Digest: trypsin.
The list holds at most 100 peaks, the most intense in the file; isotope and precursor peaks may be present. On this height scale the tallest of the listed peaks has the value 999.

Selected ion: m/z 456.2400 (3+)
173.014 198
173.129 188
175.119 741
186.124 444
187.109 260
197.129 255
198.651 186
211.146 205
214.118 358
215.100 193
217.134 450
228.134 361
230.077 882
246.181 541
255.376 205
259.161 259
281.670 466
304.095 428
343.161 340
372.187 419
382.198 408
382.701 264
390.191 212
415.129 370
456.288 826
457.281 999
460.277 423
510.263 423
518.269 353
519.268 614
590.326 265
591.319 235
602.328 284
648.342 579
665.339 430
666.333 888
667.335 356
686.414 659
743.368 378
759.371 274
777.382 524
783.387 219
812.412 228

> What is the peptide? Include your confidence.
FKASGVEGMDVVK
Confidence in the match: almost certain

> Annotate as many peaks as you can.
173.129 y3²⁺; 246.181 y2; 304.095 internal GMD; 343.161 internal GVEG; 460.277 y4; 590.326 b6; 591.319 y5; 648.342 y6; 759.371 b8-NH3; 777.382 y7